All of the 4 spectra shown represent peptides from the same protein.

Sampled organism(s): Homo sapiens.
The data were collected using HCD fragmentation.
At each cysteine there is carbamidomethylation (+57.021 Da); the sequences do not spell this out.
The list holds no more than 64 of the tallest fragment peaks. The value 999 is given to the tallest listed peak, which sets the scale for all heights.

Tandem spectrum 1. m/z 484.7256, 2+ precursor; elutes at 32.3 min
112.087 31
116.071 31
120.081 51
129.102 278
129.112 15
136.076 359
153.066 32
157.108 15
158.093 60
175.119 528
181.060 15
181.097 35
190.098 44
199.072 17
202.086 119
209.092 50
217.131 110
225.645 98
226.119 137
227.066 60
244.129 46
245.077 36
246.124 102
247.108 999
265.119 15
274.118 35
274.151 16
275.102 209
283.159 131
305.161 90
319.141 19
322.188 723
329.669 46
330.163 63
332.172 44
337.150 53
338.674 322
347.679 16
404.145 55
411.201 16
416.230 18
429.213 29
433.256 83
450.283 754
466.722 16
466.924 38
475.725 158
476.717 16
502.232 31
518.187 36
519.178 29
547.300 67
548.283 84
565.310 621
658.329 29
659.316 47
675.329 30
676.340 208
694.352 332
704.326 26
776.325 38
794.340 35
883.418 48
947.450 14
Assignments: y1 (175.119), y2 (322.188), y3 (450.283), y4 (565.310), y4++ (283.159), y5 (694.352), y5++ (347.679), y6++ (429.213), b2 (275.102), b3 (404.145), b4 (519.178), b6 (794.340), y1-H2O (157.108), y1-NH3 (158.093), y2-NH3 (305.161), y3-NH3 (433.256), y4-H2O (547.300), y4-NH3 (548.283), y4-H2O++ (274.151), y5-H2O (676.340), y5-H2O++ (338.674), b6-H2O (776.325), a2 (247.108), parent-H2O++ (475.725), int(ED-H2O) (227.066), int(DK) (244.129), int(ED) (245.077), imm(R-NH3) (112.087), imm(F) (120.081), imm(R) (129.112), imm(Y) (136.076)
Best match: [Gln->pyro-Glu]-QYEDKFR
P(correct): 99%
Competing matches: none close

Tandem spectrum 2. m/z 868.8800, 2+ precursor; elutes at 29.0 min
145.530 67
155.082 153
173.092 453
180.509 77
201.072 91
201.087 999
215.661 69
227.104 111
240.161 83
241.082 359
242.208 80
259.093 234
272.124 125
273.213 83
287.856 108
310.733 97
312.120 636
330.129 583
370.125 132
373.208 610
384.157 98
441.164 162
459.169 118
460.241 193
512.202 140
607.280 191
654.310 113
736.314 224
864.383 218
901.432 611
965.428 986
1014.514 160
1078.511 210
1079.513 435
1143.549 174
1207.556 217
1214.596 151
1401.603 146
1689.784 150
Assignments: y3 (373.208), y4 (460.241), y5 (607.280), y6 (736.314), y7 (864.383), y8 (965.428), y9 (1078.511), y10 (1207.556), b2 (201.087), b3 (330.129), b4 (459.169), y8-CH4SO (901.432), y9-CH4SO (1014.514), y10-CH4SO (1143.549), y11-CH4SO (1214.596), b3-H2O (312.120), b4-H2O (441.164), b5-H2O (512.202), a2 (173.092), int(PE) (227.104), int(EE-H2O) (241.082), int(EE) (259.093)
Best match: AEEEAELTQEM[Oxidation]SPEK
P(correct): 99%
Competing matches: none close

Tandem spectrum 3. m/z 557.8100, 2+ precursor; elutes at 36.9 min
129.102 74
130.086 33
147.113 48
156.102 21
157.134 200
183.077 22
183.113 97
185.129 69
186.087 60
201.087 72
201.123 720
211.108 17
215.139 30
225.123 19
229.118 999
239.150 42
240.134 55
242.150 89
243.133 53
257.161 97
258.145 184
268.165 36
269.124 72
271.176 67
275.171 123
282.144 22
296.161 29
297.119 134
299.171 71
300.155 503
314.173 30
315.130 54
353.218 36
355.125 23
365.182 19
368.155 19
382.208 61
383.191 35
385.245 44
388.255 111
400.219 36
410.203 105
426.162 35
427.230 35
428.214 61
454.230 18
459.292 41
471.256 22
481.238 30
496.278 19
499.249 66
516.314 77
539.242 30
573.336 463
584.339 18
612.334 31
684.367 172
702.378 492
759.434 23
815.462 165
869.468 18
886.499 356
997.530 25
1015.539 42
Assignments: y1 (147.113), y2 (275.171), y3 (388.255), y4 (459.292), y5 (516.314), y6 (573.336), y7 (702.378), y8 (815.462), y9 (886.499), y10 (1015.539), b2 (229.118), b3 (300.155), y1-H2O (129.102), y1-NH3 (130.086), y2-H2O (257.161), y2-NH3 (258.145), y7-H2O (684.367), y9-NH3 (869.468), y10-H2O (997.530), b2-H2O (211.108), b3-H2O (282.144), a2 (201.123), int(AI-CO) (157.134), int(EA-H2O) (183.077), int(AI) (185.129), int(GGA) (186.087), int(EA) (201.087), int(IE-CO) (215.139), int(IE-H2O) (225.123), int(LQ) (242.150), int(IE) (243.133), int(EAI-H2O) (296.161), int(GGAL) (299.171), int(EAI) (314.173), int(EGGA) (315.130)
Best match: VEAIEGGALQK
P(correct): 99%
Competing matches: none close

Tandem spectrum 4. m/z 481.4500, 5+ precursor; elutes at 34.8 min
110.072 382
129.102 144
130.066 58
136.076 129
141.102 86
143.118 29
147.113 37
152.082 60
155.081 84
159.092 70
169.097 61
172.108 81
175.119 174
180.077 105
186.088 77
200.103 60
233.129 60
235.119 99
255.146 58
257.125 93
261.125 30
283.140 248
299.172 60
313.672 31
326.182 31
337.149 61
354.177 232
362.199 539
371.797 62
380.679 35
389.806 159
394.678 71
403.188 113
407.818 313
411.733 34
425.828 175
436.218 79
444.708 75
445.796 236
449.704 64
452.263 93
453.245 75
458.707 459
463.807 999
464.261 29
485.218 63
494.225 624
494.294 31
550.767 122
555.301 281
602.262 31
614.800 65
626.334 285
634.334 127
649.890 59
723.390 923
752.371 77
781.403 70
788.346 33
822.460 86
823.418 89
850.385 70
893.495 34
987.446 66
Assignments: y1 (175.119), y5 (555.301), y6 (626.334), y6++ (313.672), y7 (723.390), y7++ (362.199), y8 (822.460), y8++ (411.733), y9 (893.495), b2 (235.119), b5 (602.262), b6 (788.346), b6++ (394.678), b7++ (458.707), b8 (987.446), b8++ (494.225), b9++ (550.767), b10++ (614.800), b7-H2O++ (449.704), b8-H2O++ (485.218), int(PA-CO) (141.102), int(PG) (155.081), int(PA) (169.097), int(QA-CO) (172.108), int(GQ) (186.088), int(QA) (200.103), int(GQA) (257.125), int(QPG) (283.140), int(QAV) (299.172), int(PGQA) (354.177), int(PGQAV) (453.245), imm(H) (110.072), imm(W) (159.092)
Best match: HPTHEWQALQPGQAVPAGSHVR
P(correct): 90%
Competing matches: none close

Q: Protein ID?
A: Nucleotide exchange factor SIL1 (SIL1, Q9H173).

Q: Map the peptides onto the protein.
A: HPTHEWQALQPGQAVPAGSHVR (71-92), QYEDKFR (105-111), VEAIEGGALQK (262-272), AEEEAELTQEMSPEK (346-360).

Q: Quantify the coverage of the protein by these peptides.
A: Residue count: 55 covered of 461 total (12%).